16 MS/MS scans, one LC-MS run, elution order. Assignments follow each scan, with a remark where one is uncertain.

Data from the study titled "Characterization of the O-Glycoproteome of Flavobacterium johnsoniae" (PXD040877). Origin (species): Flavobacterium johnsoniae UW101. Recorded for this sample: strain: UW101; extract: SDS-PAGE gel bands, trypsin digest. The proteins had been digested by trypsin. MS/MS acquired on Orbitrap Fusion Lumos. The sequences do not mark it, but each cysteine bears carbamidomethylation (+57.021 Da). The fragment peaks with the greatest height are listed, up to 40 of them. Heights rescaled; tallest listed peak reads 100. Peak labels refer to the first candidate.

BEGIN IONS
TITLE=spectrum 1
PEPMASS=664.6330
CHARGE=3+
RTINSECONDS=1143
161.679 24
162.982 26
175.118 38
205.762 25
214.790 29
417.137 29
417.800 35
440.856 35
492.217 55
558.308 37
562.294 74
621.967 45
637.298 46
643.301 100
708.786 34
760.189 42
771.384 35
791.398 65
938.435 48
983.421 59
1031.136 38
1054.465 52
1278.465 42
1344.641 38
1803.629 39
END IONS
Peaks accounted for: y1 at 175.12, b9^2 at 492.22, y5 at 562.29, p-CH4SO^3 at 643.30, y7 at 791.40, y8 at 938.44, b9 at 983.42, b10 at 1054.47
Top candidate: SYRGM[+15.9949]GSVEAM[+15.9949]QTGSKDR
Reliability: 0.90
Competing matches: -
Residues whose order the peaks leave open: S1-E9, Q12-T13, G14-D17

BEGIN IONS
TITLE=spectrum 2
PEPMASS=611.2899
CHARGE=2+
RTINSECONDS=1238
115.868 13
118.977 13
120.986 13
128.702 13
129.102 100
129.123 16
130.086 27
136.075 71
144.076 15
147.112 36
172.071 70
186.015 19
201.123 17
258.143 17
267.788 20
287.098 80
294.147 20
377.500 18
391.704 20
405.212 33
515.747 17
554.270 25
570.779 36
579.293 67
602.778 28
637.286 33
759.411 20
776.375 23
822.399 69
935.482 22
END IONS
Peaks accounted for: y1-H2O at 129.10, y1-NH3 at 130.09, a2 at 144.08, y1 at 147.11, b2 at 172.07, b3 at 287.10, y2 at 294.15, y10^2 at 554.27, p-CH4SO^2 at 579.29, p-NH3^2 at 602.78, y5 at 637.29, y7 at 822.40, y8 at 935.48
Top candidate: NGDLGKVDEM[+15.9949]K
Reliability: 0.99
Competing matches: -
Residues whose order the peaks leave open: G5-K6, V7-E9

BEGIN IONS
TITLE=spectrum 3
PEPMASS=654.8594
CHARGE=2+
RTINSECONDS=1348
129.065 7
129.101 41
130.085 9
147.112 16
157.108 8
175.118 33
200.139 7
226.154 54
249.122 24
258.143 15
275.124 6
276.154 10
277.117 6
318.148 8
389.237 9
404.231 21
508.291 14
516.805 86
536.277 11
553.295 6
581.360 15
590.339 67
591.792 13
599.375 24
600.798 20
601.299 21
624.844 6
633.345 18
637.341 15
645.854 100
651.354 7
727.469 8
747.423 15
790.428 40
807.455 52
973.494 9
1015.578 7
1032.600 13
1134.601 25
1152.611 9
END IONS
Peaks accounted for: y1-H2O at 157.11, y1 at 175.12, int PK at 226.15, a2 at 249.12, b2 at 277.12, y6^2 at 404.23, y8-NH3^2 at 508.29, y8^2 at 516.81, y4 at 581.36, y9^2 at 590.34, int PEIHR at 633.35, p-H2O^2 at 645.85, y6-NH3 at 790.43, y6 at 807.46, y8-NH3 at 1015.58, y8 at 1032.60, b9 at 1134.60
Top candidate: EFPKPEIHRR
Reliability: 0.98
Competing matches: -
Residues whose order the peaks leave open: P3-K4, P5-E6, I7-R9

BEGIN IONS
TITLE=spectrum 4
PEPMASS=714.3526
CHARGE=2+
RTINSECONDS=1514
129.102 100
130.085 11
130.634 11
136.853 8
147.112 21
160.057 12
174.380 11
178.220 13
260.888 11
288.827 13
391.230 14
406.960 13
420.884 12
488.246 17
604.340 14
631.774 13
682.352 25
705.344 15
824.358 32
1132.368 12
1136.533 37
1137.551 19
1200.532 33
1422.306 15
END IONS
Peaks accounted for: y1-H2O at 129.10, y1-NH3 at 130.09, y1 at 147.11, b3 at 391.23, b4-NH3 at 488.25, b5 at 604.34, p-CH4SO^2 at 682.35, p-H2O^2 at 705.34, y7 at 824.36, y10-CH4SO at 1136.53, y10 at 1200.53
Top candidate: KVYNVGQDM[+15.9949]MVK
Reliability: 0.60
Competing matches: KVYNVGQDMM[+15.9949]VK 0.30
The peaks do not settle the modification site.

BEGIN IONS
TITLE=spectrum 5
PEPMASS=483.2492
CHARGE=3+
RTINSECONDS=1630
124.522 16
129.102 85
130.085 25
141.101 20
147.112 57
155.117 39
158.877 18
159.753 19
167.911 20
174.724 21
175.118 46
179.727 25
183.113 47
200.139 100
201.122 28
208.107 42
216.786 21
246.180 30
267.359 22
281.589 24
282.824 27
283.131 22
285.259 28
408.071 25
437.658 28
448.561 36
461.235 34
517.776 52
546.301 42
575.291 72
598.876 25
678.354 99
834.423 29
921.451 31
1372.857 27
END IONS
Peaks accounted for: y1-H2O at 129.10, y1-NH3 at 130.09, y1 at 147.11, a2 at 200.14, y2 at 246.18, y7^2 at 461.24, y8^2 at 517.78, y4 at 546.30, y9^2 at 575.29, y6 at 834.42, y7 at 921.45
Top candidate: NLADLSCKYHVK
Reliability: 0.99
Competing matches: -
Residues whose order the peaks leave open: N1-A3, C7-K8, Y9-H10

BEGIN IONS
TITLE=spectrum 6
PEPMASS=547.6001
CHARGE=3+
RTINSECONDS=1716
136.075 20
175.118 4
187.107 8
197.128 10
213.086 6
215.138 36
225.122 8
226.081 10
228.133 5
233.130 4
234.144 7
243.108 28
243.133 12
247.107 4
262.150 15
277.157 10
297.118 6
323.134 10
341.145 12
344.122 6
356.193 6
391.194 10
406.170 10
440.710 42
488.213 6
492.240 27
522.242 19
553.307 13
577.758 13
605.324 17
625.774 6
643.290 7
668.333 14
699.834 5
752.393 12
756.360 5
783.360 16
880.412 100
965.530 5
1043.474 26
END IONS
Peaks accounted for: imm Y at 136.08, y1 at 175.12, int PD at 213.09, a2 at 215.14, b2-H2O at 225.12, int IN at 228.13, int NQ at 243.11, b2 at 243.13, y2 at 262.15, y4^2 at 277.16, int INQ at 356.19, int NQY at 406.17, y7^2 at 440.71, y8^2 at 522.24, y4 at 553.31, y9-NH3^2 at 577.76, y10^2 at 643.29, y5 at 668.33, y11^2 at 699.83, y6 at 783.36, y7 at 880.41, y8 at 1043.47
Top candidate: ELINQYPDDYKSR
Reliability: 0.99
Competing matches: -
Residues whose order the peaks leave open: E1-L2, N4-Q5, Y10-K11

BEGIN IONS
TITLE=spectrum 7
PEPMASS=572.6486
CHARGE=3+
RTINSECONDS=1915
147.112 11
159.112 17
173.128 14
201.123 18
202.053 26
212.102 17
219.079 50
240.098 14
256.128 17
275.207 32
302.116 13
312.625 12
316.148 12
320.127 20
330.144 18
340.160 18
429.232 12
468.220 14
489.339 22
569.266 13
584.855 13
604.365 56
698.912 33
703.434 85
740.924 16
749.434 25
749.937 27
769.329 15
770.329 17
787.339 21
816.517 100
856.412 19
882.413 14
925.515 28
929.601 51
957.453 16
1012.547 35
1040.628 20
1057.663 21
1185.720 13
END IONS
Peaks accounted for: y1 at 147.11, int PN at 212.10, b2 at 219.08, b3-CH4SO at 256.13, y2 at 275.21, b3-H2O at 302.12, int VDT at 316.15, b3 at 320.13, int PNQ at 340.16, int LVDT at 429.23, int PNQQ at 468.22, y4 at 489.34, y10-NH3^2 at 584.86, y5 at 604.37, y12^2 at 698.91, y6 at 703.43, y13-NH3^2 at 740.92, y13^2 at 749.43, y13^2 M+1 at 749.94, b7-H2O at 769.33, b7 at 787.34, y7 at 816.52, b8-H2O at 882.41, y8 at 929.60, y9-NH3 at 1040.63, y9 at 1057.66, y10 at 1185.72
Top candidate: AM[+15.9949]TPNQQLLVDTIKK
Reliability: 0.99
Competing matches: -
Residues whose order the peaks leave open: A1-M2, P4-N5, T12-I13

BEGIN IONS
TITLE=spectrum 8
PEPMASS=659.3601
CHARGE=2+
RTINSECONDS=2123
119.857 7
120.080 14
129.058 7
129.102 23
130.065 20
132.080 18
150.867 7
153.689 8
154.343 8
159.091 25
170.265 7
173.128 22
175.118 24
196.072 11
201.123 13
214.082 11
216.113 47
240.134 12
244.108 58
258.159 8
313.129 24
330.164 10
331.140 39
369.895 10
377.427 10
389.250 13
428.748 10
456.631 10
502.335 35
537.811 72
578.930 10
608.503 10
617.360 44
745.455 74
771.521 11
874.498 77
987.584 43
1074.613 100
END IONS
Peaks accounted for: imm W at 159.09, int SL-CO at 173.13, y1 at 175.12, int SL at 201.12, a2 at 216.11, b2 at 244.11, y2-H2O at 258.16, b3-H2O at 313.13, int SLE at 330.16, b3 at 331.14, y3 at 389.25, y7-H2O^2 at 428.75, y4 at 502.34, y9^2 at 537.81, y5 at 617.36, y6 at 745.46, y7 at 874.50, y8 at 987.58, y9 at 1074.61
Top candidate: GWSLEKDIITR
Reliability: 0.99
Competing matches: -
Residues whose order the peaks leave open: G1-W2, I9-T10

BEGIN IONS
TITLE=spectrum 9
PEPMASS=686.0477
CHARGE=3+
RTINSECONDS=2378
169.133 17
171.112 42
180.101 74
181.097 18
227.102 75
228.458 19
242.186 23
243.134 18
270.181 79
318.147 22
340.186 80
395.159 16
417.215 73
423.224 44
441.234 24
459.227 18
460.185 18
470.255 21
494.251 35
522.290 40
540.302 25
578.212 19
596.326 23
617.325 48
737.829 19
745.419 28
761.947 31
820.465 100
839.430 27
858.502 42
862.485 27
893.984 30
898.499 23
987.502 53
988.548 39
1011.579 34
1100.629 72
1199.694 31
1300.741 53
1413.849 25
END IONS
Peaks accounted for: y2-H2O at 171.11, int PE at 227.10, a3 at 242.19, int EI at 243.13, b3 at 270.18, int GIM[+15.9949] at 318.15, int PEI at 340.19, b4 at 417.22, int PEIT at 441.23, int PEITV at 540.30, y16^3 at 596.33, y6 at 617.33, y7 at 745.42, y15^2 at 820.47, b8-H2O at 839.43, y8 at 858.50, y16^2 at 893.98, y10 at 1100.63, y11 at 1199.69, y12 at 1300.74
Top candidate: VGIM[+15.9949]PEITVIELKKGENVA
Reliability: 0.99
Competing matches: -
Residues whose order the peaks leave open: V1-I3, P5-I7, I10-E11, K14-A19

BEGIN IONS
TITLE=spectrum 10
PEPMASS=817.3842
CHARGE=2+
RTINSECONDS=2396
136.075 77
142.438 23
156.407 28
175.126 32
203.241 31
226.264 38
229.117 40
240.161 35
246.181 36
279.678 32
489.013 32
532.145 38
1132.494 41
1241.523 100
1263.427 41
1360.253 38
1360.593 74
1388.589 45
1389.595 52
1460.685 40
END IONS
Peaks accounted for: imm Y at 136.08, y2 at 246.18, b10 at 1241.52, a11 at 1360.59, b11 at 1388.59, b11 M+1 at 1389.60
Top candidate: [-17.0265]-QYRPTDYYGNFVK
Reliability: 0.60
Competing matches: -

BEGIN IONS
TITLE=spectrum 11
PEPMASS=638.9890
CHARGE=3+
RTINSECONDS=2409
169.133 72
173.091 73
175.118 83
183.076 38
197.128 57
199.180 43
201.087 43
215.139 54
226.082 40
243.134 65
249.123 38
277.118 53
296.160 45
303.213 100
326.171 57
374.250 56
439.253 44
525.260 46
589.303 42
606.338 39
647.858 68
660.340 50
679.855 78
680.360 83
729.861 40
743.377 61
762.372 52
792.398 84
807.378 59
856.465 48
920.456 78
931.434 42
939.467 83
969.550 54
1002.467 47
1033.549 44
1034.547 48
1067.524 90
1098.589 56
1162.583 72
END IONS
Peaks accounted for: a2 at 173.09, y1 at 175.12, b2-H2O at 183.08, b2 at 201.09, b3-H2O at 296.16, y2 at 303.21, int PVE at 326.17, y3 at 374.25, int PVEL at 439.25, y12-CH4SO^2 at 647.86, y6 at 660.34, y12^2 at 679.86, y12^2 M+1 at 680.36, y7-CH4SO at 743.38, y14-H2O^2 at 792.40, y7 at 807.38, y8-CH4SO at 856.47, y8 at 920.46, y9-CH4SO at 969.55, y9 at 1033.55, y9 M+1 at 1034.55, y10-CH4SO at 1098.59, y10 at 1162.58
Top candidate: EALENPVELLM[+15.9949]NGDAKR
Reliability: 0.99
Competing matches: -
Residues whose order the peaks leave open: E1-A2, L3-N5, P6-V7, N12-D14

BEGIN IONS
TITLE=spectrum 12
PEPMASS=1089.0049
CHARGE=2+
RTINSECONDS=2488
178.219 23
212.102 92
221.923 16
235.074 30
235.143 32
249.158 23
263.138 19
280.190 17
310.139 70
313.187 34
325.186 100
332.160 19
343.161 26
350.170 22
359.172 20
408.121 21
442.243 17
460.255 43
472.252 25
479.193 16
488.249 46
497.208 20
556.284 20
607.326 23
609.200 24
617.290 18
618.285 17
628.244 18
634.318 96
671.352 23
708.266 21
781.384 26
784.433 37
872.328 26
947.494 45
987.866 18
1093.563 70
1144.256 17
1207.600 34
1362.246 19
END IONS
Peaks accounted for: a2 at 235.14, b2 at 263.14, y2 at 310.14, int PSK at 313.19, int PNL at 325.19, b3-H2O at 332.16, int NEV at 343.16, b3 at 350.17, int FPN at 359.17, int PSKF at 460.26, int FPNL at 472.25, b4-H2O at 479.19, int PNLY at 488.25, b4 at 497.21, y5-NH3 at 617.29, b5 at 628.24, y5 at 634.32, int PSKFPN at 671.35, y6 at 781.38, y9 at 1093.56, y10 at 1207.60
Top candidate: VYSM[+15.9949]MNEVNPSKFPNLYQ
Reliability: 0.90
Competing matches: VYSMM[+15.9949]NEVNPSKFPNLYQ 0.05
The peaks do not settle the modification site.
Residues whose order the peaks leave open: V1-Y2, N6-V8, P10-K12, P14-L16, Y17-Q18

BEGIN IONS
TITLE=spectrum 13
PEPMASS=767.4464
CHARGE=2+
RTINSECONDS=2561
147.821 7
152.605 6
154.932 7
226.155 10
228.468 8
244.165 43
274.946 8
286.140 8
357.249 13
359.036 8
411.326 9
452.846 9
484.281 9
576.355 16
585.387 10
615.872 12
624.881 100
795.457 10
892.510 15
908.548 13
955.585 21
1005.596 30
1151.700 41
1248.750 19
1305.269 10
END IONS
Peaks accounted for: y2-H2O at 226.16, y2 at 244.17, b3 at 286.14, y3 at 357.25, y10^2 at 576.36, y11-H2O^2 at 615.87, y11^2 at 624.88, y8 at 955.59, y10 at 1151.70, y11 at 1248.75
Top candidate: GDLPPVLDIEKLPK
Reliability: 0.90
Competing matches: -
Residues whose order the peaks leave open: G1-L3, P5-V6, L7-K11, P13-K14

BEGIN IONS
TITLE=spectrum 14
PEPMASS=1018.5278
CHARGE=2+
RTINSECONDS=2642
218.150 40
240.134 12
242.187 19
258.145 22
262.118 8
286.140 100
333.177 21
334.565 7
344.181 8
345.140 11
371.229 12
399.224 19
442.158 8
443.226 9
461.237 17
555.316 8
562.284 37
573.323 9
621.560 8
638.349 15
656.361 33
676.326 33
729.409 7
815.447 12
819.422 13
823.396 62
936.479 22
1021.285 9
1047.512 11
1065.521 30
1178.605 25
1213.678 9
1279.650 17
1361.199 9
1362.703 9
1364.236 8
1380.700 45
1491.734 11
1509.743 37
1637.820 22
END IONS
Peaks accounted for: y2 at 218.15, int IK at 242.19, a3 at 258.15, int FN at 262.12, b3 at 286.14, y3 at 333.18, int TLE at 344.18, int TQD at 345.14, a4 at 371.23, b4 at 399.22, y4-H2O at 443.23, y4 at 461.24, y5 at 562.28, b6-H2O at 638.35, b6 at 656.36, y6 at 676.33, y14^2 at 819.42, y7 at 823.40, y8 at 936.48, y9-H2O at 1047.51, y9 at 1065.52, y10 at 1178.61, b11 at 1213.68, y11 at 1279.65, y12 at 1380.70, y13-H2O at 1491.73, y13 at 1509.74
Top candidate: GDIIKETTLEIFNTQDAK
Reliability: 0.99
Competing matches: -
Residues whose order the peaks leave open: G1-I3, A17-K18

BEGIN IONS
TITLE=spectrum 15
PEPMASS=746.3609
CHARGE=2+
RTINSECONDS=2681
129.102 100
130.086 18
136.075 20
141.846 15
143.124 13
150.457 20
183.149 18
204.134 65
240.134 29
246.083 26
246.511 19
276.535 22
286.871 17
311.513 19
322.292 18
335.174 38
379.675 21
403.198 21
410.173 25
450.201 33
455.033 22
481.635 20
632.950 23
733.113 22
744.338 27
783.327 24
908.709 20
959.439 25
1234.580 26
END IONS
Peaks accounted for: y1-H2O at 129.10, y1-NH3 at 130.09, imm Y at 136.08, y2 at 204.13, b2-H2O at 240.13, y3 at 335.17, b3-H2O at 403.20, int DFF at 410.17, y4 at 450.20, y6 at 744.34, y10 at 1234.58
Top candidate: KEYLVDFFDMGK
Reliability: 0.90
Competing matches: -
Residues whose order the peaks leave open: K1-E2, Y3-D6, G11-K12

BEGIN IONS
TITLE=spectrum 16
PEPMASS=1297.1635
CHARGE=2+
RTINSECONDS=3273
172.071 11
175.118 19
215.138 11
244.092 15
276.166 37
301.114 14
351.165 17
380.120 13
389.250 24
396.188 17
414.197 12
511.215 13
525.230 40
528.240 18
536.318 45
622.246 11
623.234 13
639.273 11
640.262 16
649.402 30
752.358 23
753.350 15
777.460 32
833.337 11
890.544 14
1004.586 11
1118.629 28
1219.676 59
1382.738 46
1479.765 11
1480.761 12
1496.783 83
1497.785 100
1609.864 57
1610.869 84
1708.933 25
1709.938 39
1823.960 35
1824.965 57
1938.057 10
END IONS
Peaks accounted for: int GN at 172.07, y1 at 175.12, a2 at 215.14, int NE at 244.09, y2 at 276.17, int GNE at 301.11, y3 at 389.25, b4-H2O at 396.19, b4 at 414.20, b5-H2O at 525.23, y4 at 536.32, b6-H2O at 639.27, b6-NH3 at 640.26, y5 at 649.40, b7-H2O at 752.36, y6 at 777.46, y7 at 890.54, y8 at 1004.59, y9 at 1118.63, y10 at 1219.68, y11 at 1382.74, y12-NH3 at 1479.77, y12-NH3 M+1 at 1480.76, y12 at 1496.78, y12 M+1 at 1497.79, y13 at 1609.86, y13 M+1 at 1610.87, y14 at 1708.93, y14 M+1 at 1709.94, y15 at 1823.96, y15 M+1 at 1824.97
Top candidate: ELGNENIDVINYTNNIQLFITR
Reliability: 0.99
Competing matches: -
Residues whose order the peaks leave open: E1-N4, E5-I7